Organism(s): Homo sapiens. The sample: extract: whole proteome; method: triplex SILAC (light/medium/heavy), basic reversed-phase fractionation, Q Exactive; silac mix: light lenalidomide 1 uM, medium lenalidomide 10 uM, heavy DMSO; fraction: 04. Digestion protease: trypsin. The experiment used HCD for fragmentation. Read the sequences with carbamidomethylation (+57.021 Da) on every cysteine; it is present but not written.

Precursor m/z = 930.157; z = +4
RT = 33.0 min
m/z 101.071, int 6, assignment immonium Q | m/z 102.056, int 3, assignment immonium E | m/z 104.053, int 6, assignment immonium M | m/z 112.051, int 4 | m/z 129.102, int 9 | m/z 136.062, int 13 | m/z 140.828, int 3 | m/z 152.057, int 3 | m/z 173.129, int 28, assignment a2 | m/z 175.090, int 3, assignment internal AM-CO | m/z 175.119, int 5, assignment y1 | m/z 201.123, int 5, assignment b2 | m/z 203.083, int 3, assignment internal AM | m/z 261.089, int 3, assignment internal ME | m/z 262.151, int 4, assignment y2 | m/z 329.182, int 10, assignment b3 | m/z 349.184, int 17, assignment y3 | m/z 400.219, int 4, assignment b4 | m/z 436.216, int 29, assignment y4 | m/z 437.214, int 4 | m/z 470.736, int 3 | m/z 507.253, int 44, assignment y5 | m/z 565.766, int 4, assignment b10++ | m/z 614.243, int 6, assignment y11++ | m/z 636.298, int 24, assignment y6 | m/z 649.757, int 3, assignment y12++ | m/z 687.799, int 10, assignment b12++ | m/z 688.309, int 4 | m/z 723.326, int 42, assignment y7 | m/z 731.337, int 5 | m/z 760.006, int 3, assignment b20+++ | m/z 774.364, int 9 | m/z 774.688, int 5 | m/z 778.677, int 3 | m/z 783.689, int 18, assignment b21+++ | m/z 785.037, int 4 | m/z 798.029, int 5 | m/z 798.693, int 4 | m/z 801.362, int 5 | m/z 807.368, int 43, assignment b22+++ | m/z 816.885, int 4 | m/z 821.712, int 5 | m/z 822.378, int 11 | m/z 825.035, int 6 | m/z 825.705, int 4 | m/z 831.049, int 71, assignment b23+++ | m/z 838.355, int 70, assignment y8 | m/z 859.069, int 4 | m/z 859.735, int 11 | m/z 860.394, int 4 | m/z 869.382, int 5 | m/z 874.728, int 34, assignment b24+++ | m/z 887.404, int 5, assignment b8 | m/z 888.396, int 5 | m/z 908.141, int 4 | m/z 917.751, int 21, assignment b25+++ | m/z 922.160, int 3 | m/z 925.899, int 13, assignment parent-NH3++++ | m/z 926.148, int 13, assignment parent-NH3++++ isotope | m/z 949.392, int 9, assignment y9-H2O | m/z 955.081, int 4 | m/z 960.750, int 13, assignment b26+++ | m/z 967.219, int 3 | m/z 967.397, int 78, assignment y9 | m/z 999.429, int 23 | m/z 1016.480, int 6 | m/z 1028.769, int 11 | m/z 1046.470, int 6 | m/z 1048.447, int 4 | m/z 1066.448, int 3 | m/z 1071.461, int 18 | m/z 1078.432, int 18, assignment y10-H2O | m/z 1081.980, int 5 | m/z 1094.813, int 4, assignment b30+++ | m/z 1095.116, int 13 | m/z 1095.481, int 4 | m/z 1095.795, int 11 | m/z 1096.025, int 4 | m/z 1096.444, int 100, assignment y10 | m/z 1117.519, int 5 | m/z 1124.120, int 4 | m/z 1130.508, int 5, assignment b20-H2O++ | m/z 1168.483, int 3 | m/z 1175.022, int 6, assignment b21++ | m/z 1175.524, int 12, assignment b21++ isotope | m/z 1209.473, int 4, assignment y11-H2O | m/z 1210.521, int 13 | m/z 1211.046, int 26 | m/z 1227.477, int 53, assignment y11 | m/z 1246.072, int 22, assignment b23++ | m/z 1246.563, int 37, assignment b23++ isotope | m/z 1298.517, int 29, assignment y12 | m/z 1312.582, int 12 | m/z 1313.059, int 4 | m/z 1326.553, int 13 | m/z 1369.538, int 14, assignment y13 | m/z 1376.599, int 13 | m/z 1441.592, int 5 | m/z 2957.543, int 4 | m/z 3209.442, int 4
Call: SLQAKDEDKDEDEKEKAACSAAAMEEDSEASSSR
Match probability: 0.99
PTMs: only the fixed ones; Explained intensity: 72%; From protein: Ubiquitin-protein ligase E3A (UBE3A, Q05086); Taxon: Homo sapiens; Order not shown by the fragments: S1-L2, K5-D8, K9-D10, E11-D12, E13-S20